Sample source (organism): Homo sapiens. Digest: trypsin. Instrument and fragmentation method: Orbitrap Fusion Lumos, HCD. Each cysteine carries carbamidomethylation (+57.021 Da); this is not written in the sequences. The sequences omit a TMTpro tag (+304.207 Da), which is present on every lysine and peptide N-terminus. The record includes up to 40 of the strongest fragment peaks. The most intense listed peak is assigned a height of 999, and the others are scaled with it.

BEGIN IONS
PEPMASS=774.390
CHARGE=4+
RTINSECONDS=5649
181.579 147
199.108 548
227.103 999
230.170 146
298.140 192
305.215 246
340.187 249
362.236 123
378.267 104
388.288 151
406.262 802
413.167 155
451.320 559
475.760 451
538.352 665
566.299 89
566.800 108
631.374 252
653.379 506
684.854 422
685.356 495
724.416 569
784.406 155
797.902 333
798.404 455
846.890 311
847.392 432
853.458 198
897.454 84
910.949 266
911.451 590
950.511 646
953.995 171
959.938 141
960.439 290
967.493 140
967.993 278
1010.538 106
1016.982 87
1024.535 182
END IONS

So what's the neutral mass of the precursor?
3093.531 Da, calculated as (m/z − 1.00728) × 4.

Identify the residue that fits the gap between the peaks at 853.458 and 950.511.
Gap: 97.053 | Match: proline (P) | Residue mass: 97.053

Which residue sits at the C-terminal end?
Residue: lysine (K).

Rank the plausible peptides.
TPQPCSRPAS[Phospho]PEPELLPEADSK
Assignment confidence: strong, 95%

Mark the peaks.
int(PE-CO) 199.108, int(PE) 227.103, int(PEA) 298.140, whole tag 305.215, int(PEL) 340.187, a1 378.267, b1 406.262, int(PEAD) 413.167, y1 451.320, y6^2 475.760, y2 538.352, b7^2 566.299, b7^2 13C 566.800, b3 631.374, y3 653.379, b10-H3PO4^2 684.854, b10-H3PO4^2 13C 685.356, y4 724.416, b12-H3PO4^2 797.902, b12-H3PO4^2 13C 798.404, b12^2 846.890, b12^2 13C 847.392, y5 853.458, b14-H3PO4^2 910.949, y6 950.511, b14^2 959.938, b14^2 13C 960.439, b15-H3PO4^2 967.493, b15-H3PO4^2 13C 967.993

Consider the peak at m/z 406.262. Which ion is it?
Ion b1 is the peak at m/z 406.262: the first residue (T), charge 1+.

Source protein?
Kinesin-like protein KIF1A (KIF1A, Q12756), residues 1523 to 1544.

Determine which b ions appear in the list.
b1, b3, b7, b12 and b14.